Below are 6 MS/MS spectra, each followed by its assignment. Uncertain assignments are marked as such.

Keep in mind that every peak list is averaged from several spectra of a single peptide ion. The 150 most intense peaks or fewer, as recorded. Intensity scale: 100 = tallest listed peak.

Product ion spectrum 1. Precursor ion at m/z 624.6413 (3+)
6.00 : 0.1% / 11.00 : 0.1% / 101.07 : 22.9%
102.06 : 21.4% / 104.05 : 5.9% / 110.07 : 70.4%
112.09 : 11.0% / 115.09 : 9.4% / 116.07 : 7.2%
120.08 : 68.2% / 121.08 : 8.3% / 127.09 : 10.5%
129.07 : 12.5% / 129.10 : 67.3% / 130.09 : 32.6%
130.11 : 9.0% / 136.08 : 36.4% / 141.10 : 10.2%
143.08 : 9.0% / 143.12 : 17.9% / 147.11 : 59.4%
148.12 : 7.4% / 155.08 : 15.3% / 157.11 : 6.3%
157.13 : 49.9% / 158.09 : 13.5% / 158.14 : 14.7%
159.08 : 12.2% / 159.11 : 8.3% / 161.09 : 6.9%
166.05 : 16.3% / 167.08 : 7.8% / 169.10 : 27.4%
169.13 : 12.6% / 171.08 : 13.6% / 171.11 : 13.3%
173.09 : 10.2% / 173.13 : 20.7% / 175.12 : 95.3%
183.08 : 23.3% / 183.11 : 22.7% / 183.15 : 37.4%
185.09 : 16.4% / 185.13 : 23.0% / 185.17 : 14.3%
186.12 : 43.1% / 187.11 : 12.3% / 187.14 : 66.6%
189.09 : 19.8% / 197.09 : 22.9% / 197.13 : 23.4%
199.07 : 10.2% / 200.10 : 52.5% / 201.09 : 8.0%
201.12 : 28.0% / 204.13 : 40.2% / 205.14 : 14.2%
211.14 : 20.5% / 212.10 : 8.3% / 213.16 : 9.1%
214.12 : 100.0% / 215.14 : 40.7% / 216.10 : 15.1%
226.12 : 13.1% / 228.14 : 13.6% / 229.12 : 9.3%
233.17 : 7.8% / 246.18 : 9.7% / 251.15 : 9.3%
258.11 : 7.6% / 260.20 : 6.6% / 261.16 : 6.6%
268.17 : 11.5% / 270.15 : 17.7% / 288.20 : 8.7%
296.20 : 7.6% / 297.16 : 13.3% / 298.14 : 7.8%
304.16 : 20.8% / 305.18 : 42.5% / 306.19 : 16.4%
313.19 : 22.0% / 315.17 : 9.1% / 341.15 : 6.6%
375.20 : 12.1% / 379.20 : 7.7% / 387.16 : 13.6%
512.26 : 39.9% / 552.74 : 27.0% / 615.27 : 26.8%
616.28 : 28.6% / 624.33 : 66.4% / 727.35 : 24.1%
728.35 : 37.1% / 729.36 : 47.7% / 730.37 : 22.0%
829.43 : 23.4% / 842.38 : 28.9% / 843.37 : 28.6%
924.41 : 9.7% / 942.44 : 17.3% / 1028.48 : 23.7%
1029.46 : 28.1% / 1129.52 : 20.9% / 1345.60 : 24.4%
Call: VNVTINTTSVDTN[Deamidated]HAER [0.75]; or VNVTIN[Deamidated]TTSVDTNHAER [0.20]
Peak labels (first sequence): b2 at 214.12, y1 at 175.12, imm(H) at 110.07, a2 at 186.12, y4 at 512.26, y11++ at 616.28, y7 at 843.37, y9 at 1029.46, y12 at 1345.60, b2-NH3 at 197.09, b3 at 313.19, imm(E) at 102.06, y2 at 304.16, y1-NH3 at 158.09, NVT-H2O internal at 297.16, y3 at 375.20, imm(R-NH3) at 112.09, y8-H2O at 924.41, NVT internal at 315.17, y1-H2O at 157.11

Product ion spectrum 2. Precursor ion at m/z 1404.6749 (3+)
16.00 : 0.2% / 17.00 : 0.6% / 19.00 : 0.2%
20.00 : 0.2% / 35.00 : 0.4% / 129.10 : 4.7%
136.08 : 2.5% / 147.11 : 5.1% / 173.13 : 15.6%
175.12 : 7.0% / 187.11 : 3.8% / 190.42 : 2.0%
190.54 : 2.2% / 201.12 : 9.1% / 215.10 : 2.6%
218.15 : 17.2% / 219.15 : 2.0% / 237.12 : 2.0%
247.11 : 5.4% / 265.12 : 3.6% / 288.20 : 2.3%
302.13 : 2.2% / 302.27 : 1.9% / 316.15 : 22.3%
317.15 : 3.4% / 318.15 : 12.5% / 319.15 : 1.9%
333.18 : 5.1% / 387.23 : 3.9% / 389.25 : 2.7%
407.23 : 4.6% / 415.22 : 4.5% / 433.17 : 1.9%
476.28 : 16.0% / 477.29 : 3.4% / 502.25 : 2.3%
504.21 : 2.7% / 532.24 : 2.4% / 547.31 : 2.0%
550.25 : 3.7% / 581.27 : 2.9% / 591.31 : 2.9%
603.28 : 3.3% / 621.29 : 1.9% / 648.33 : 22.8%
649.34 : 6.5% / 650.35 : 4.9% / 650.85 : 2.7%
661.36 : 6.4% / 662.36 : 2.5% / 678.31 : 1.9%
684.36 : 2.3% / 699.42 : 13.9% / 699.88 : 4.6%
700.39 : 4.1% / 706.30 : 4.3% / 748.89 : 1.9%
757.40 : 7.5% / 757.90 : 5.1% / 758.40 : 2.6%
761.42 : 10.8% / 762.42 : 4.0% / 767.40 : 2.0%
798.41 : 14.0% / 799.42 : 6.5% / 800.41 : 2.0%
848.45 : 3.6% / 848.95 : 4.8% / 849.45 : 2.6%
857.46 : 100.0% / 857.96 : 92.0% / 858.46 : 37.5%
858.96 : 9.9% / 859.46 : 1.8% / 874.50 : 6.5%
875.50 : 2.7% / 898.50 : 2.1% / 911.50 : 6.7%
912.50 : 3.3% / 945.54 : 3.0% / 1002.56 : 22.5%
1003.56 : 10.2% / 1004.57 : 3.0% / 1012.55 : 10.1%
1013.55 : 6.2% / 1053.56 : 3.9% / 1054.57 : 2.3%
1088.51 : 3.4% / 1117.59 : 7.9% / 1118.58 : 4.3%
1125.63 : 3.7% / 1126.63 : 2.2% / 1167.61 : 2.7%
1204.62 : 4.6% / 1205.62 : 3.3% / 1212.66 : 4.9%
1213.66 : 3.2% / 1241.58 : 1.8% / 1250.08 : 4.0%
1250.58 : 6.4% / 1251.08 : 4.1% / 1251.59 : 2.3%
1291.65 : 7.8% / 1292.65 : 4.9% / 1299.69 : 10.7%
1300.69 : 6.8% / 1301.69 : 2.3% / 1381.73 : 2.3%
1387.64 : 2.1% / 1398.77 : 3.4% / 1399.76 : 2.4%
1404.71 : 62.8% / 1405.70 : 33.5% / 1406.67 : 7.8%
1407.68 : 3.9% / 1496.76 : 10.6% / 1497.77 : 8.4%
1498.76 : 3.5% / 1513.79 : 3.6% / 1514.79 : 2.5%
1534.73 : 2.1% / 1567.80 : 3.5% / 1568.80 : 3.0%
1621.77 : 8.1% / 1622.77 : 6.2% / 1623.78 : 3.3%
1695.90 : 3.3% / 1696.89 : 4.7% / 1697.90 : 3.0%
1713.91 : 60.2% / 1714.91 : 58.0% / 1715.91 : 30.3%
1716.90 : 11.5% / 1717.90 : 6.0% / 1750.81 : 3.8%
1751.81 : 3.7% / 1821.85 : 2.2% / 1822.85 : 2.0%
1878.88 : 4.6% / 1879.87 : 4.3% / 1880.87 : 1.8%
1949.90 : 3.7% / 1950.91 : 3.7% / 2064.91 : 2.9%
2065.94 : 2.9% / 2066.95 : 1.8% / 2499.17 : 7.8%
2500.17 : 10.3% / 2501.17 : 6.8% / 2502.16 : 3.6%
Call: VN[Deamidated]AYNSLIDTFSSLTKYTAVDAGADSQSSSN[Deamidated]GALLGDSTLR [0.80]; or VNAYN[Deamidated]SLIDTFSSLTKYTAVDAGADSQSSSN[Deamidated]GALLGDSTLR [0.10]
Peak labels (first sequence): y6 at 648.33, y10 at 1002.56, y4 at 476.28, y7 at 761.42, y10 isotope at 1003.56, y11 at 1117.59, y13 at 1291.65, y1 at 175.12, y8 at 874.50, y6 isotope at 649.34, y13 isotope at 1292.65, y12 at 1204.62, y11 isotope at 1118.58, y7 isotope at 762.42, a2 at 187.11, y4 isotope at 477.29, y23-NH3++ at 1088.51, y12 isotope at 1205.62, y9 at 945.54, y10 2nd isotope at 1004.57, y5 at 591.31, y3 at 389.25, y8 isotope at 875.50, b2 at 215.10, imm(Y) at 136.08, y2 at 288.20

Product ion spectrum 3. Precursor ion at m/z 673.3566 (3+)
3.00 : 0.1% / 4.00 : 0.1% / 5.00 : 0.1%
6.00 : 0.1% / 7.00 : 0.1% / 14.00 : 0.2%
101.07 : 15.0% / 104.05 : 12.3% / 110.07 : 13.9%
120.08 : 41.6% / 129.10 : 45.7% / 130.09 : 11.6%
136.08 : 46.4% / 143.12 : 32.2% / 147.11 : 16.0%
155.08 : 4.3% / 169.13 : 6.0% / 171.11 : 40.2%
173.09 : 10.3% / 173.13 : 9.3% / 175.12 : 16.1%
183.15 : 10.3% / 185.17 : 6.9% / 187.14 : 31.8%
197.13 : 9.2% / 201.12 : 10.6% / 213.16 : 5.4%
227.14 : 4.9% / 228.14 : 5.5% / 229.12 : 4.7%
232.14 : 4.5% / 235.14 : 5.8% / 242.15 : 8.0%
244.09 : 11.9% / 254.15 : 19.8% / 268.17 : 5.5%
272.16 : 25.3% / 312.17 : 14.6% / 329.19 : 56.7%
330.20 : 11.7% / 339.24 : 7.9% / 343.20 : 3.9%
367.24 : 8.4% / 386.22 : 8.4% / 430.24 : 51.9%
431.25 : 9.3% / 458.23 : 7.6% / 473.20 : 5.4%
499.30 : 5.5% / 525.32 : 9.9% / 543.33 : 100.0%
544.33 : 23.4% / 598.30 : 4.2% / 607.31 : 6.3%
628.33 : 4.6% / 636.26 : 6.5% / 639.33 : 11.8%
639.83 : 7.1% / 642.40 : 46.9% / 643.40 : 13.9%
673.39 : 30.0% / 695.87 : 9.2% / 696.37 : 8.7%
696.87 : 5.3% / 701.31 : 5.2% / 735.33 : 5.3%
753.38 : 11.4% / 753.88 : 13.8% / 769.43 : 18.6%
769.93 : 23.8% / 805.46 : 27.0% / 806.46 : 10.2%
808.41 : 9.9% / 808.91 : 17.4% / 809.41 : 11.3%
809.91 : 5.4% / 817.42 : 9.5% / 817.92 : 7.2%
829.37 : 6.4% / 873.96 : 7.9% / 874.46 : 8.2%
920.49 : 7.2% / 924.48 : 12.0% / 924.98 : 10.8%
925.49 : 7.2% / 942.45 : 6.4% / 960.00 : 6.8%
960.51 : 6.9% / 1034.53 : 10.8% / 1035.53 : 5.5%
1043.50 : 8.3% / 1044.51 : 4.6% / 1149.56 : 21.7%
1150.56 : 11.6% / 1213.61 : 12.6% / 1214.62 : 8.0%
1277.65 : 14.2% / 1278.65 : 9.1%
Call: VATLQDIKDNDYVLTPGR [0.99]
Peak labels: y5 at 543.33, y3 at 329.19, y4 at 430.24, y6 at 642.40, imm(Y) at 136.08, b2 at 171.11, a2 at 143.12, y7 at 805.46, b3 at 272.16, y5 isotope at 544.33, y10 at 1149.56, b3-H2O at 254.15, y14-NH3++ at 808.91, y1 at 175.12, imm(Q) at 101.07, y3-NH3 at 312.17, y11 at 1277.65, y6 isotope at 643.40, y13++ isotope at 753.88, b11 at 1213.61, y16++ at 924.48, QD internal at 244.09, y11++ at 639.33, y3 isotope at 330.20, y10 isotope at 1150.56, y13++ at 753.38, y14-NH3++ isotope at 809.41, y9 at 1034.53, y16++ isotope at 924.98, DI-CO internal at 201.12, AT internal at 173.09, y7 isotope at 806.46, y5-H2O at 525.32, y14-H2O++ at 808.41, y14++ at 817.42, y4 isotope at 431.25, y12++ at 695.87, y11 isotope at 1278.65, y12++ isotope at 696.37, b4-H2O at 367.24, y15++ isotope at 874.46, b11 isotope at 1214.62, LQ internal at 242.15, y15++ at 873.96, TLQD internal at 458.23, y14++ isotope at 817.92, y16++ 2nd isotope at 925.49, y8 at 920.49, y11++ isotope at 639.83, VL-CO internal at 185.17, y17++ isotope at 960.51, y17++ at 960.00, b11++ at 607.31, y9 isotope at 1035.53, VL internal at 213.16, y14-NH3++ 2nd isotope at 809.91, KDND internal at 473.20, y12++ 2nd isotope at 696.87, DI internal at 229.12, b6 at 628.33, y2 at 232.14, PG internal at 155.08, b11-H2O++ at 598.30, TLQ internal at 343.20

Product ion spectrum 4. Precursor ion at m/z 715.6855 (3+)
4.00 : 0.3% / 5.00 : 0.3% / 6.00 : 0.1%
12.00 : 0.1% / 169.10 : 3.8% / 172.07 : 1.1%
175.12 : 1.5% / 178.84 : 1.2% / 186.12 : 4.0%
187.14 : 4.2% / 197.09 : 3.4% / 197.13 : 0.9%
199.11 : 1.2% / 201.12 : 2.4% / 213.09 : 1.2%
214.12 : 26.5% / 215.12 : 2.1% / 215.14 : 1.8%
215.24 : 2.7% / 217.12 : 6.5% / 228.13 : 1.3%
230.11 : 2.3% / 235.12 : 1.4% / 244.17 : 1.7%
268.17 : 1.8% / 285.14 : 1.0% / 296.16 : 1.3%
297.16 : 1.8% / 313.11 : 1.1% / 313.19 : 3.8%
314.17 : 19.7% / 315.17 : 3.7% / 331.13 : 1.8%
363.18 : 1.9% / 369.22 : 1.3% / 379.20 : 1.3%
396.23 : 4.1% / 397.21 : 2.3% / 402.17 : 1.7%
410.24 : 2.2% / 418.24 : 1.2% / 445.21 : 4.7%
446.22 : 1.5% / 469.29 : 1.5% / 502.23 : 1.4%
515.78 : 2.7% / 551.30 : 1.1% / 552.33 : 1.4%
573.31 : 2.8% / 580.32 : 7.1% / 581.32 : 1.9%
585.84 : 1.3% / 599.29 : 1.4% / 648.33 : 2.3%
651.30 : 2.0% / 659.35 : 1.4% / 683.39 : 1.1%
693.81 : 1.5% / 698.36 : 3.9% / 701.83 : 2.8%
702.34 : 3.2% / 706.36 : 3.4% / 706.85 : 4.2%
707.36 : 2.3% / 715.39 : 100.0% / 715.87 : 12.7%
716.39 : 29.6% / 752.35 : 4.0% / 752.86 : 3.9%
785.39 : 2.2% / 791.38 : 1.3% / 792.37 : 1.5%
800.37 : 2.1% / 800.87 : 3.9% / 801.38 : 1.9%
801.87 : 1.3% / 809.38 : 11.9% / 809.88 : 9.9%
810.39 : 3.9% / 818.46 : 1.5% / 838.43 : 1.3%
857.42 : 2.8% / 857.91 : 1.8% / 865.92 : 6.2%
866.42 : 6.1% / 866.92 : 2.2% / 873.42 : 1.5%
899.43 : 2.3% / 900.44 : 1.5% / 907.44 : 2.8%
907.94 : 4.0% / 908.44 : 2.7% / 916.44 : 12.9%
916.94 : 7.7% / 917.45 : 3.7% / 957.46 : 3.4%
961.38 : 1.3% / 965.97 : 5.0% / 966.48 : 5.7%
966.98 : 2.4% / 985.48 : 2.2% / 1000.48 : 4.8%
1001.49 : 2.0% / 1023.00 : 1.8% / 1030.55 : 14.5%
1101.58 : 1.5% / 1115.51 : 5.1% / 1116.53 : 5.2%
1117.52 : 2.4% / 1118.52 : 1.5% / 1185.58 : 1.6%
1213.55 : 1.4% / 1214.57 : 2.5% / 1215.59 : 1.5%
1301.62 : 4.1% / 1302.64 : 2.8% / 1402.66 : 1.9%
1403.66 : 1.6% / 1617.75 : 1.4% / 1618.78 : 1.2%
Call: VN[Deamidated]VTINTTSVDTNHTERDK [0.98]
Peak labels: b3 at 314.17, b10 at 1030.55, y16++ at 916.44, y14++ at 809.38, y14++ isotope at 809.88, y16++ isotope at 916.94, y15++ at 865.92, y15++ isotope at 866.42, y17++ isotope at 966.48, y9 at 1115.51, y17++ at 965.97, y8 at 1000.48, TI-CO internal at 187.14, y11 at 1301.62, y16-NH3++ at 907.94, y13++ at 752.35, y14++ 2nd isotope at 810.39, y13++ isotope at 752.86, y14-NH3++ at 800.87, y16++ 2nd isotope at 917.45, b3 isotope at 315.17, b2-H2O at 197.09, y17-NH3++ at 957.46, y12++ isotope at 702.34, y15-NH3++ at 857.42, y12++ at 701.83, y16-H2O++ at 907.44, y11 isotope at 1302.64, y16-NH3++ isotope at 908.44, y10 at 1214.57, VT internal at 201.12, y17++ 2nd isotope at 966.98, y7 at 899.43, y5 at 648.33, b4-H2O at 397.21, y15++ 2nd isotope at 866.92, y6 at 785.39, y14-H2O++ at 800.37, y8 isotope at 1001.49, y11++ at 651.30, y14-NH3++ isotope at 801.38, y12 at 1402.66, y15-NH3++ isotope at 857.91, DTN internal at 331.13, TI internal at 215.14, y12 isotope at 1403.66, y7 isotope at 900.44, y10 isotope at 1215.59, y14 at 1617.75, TERD internal at 502.23, y14-NH3++ 2nd isotope at 801.87, b3-H2O at 296.16, IN internal at 228.13, b15-NH3++ at 791.38, y3 at 418.24, DTN-H2O internal at 313.11, TI-H2O internal at 197.13

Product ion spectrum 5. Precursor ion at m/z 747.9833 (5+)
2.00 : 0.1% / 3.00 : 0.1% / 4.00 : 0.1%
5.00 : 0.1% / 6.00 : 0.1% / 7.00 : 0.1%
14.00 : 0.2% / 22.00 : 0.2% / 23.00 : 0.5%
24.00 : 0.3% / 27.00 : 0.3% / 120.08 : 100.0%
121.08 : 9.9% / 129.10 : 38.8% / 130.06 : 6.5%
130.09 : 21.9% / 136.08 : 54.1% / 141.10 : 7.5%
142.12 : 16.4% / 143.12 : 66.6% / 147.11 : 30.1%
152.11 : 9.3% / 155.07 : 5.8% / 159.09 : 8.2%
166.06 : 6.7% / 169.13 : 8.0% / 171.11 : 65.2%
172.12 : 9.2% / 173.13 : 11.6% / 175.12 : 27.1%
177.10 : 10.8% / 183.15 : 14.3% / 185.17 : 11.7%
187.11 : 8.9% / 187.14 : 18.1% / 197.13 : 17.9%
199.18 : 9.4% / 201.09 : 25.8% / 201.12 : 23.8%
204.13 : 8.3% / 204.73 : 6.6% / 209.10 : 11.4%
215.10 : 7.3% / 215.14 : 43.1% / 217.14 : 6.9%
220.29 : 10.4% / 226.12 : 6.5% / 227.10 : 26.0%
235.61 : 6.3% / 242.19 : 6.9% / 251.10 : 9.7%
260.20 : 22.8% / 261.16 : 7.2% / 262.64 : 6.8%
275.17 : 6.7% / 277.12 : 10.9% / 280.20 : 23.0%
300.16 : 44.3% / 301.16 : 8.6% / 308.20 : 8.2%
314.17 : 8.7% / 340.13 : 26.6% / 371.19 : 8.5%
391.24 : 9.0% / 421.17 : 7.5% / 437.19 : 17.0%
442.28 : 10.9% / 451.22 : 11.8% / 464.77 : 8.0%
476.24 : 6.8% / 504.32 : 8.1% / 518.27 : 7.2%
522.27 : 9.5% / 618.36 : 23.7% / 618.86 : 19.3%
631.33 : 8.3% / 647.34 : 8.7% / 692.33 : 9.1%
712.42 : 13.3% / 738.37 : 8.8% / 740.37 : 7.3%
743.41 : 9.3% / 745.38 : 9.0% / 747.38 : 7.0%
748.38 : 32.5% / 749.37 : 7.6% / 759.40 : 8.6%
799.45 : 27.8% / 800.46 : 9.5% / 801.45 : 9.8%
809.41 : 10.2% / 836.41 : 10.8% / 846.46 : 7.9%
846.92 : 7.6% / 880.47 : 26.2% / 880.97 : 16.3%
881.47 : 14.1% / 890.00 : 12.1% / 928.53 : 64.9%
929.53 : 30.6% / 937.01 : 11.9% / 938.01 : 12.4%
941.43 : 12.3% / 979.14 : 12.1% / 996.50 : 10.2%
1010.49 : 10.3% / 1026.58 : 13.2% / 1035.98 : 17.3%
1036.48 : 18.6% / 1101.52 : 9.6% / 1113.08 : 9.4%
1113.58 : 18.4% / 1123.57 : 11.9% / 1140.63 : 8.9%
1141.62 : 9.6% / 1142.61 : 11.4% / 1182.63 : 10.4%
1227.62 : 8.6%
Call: VAEIPELHAVSKFIHFAC[Carbamidomethyl]TSEDIN[Deamidated]NLSHALMLK [0.85]
Peak labels: imm(F) at 120.08, a2 at 143.12, b2 at 171.11, b3 at 300.16, y1-H2O at 129.10, y1 at 147.11, y7 at 799.45, y2 at 260.20, y1-NH3 at 130.09, y6 at 712.42, y9 at 1026.58, b17-NH3++ at 937.01, imm(F) isotope at 121.08, y7 2nd isotope at 801.45, y19++ at 1101.52, y7 isotope at 800.46, b2 isotope at 172.12, y3 at 391.24, PELHAV internal at 647.34, AEI internal at 314.17, b3 isotope at 301.16, y4 at 504.32, y2-H2O at 242.19

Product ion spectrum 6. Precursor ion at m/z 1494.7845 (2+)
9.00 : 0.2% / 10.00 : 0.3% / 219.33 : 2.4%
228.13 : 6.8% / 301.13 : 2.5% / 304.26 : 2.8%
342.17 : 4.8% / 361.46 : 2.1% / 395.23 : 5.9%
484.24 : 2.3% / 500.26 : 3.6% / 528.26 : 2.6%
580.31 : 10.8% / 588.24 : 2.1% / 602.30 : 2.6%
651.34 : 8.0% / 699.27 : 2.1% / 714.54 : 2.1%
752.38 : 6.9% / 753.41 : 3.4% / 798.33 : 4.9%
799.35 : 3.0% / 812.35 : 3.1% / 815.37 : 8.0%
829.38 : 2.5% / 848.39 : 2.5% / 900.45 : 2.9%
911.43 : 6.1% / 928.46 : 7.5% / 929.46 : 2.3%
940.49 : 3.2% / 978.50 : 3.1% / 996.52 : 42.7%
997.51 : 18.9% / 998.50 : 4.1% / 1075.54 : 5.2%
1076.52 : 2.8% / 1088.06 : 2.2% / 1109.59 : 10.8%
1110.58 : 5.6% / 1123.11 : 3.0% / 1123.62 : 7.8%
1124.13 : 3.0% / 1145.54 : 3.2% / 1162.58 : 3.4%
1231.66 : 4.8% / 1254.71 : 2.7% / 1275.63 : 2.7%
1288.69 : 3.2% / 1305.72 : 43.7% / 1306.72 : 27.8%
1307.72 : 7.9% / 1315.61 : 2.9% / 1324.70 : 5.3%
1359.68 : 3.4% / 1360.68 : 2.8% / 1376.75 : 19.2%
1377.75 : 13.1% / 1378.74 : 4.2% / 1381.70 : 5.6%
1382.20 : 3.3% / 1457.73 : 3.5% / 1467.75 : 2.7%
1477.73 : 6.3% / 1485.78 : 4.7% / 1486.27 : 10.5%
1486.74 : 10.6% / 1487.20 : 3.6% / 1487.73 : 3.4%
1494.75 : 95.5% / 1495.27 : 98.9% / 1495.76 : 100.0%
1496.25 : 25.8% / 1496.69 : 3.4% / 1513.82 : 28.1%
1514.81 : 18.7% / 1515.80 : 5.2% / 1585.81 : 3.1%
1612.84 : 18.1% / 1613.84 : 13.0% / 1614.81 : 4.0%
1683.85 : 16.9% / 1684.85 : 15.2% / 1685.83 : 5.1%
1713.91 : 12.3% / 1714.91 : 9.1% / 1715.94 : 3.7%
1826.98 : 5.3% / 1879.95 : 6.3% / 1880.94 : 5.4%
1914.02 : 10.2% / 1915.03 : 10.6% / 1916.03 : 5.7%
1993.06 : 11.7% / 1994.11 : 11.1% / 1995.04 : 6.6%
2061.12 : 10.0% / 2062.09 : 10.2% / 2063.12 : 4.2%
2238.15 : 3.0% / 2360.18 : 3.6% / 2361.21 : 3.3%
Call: VQNWTDALFSLTVHAPVLPFTAGQFTK [0.99]
Peak labels: y12 at 1305.72, y9 at 996.52, y14 at 1513.82, y12 isotope at 1306.72, y13 at 1376.75, y9 isotope at 997.51, y14 isotope at 1514.81, b14 at 1612.84, b15 at 1683.85, b15 isotope at 1684.85, y13 isotope at 1377.75, b14 isotope at 1613.84, y16 at 1713.91, b18 at 1993.06, y10 at 1109.59, y5 at 580.31, y18 isotope at 1915.03, precursor-NH3++ at 1486.27, y19 isotope at 2062.09, y18 at 1914.02, y19 at 2061.12, y16 isotope at 1714.91, y6 at 651.34, b7 at 815.37, y12 2nd isotope at 1307.72, y21++ isotope at 1123.62, b8 at 928.46, y7 at 752.38, b2 at 228.13, b17 at 1879.95, b8-NH3 at 911.43, y3 at 395.23, y18 2nd isotope at 1916.03, b20-NH3++ at 1110.58, b17 isotope at 1880.94, y17 at 1826.98, y14 2nd isotope at 1515.80, b9 at 1075.54, b15 2nd isotope at 1685.83, b7-NH3 at 798.33, b3 at 342.17, precursor-H2O++ at 1485.78, y19 2nd isotope at 2063.12, y13 2nd isotope at 1378.74, y9 2nd isotope at 998.50, b14 2nd isotope at 1614.81, y16 2nd isotope at 1715.94, a4 at 500.26, b13-H2O at 1457.73, b12-NH3 at 1359.68, b10 at 1162.58, b10-NH3 at 1145.54, y12-NH3 at 1288.69, b17++ at 940.49, y9-H2O at 978.50, b7-NH3 isotope at 799.35, y21++ 2nd isotope at 1124.13, y21++ at 1123.11, a8 at 900.45, b12-NH3 isotope at 1360.68, b11 at 1275.63, PFTAGQ internal at 602.30, b4 at 528.26, NW internal at 301.13, b8 isotope at 929.46

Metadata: The sample is from Escherichia coli. Fragment ions were generated by HCD.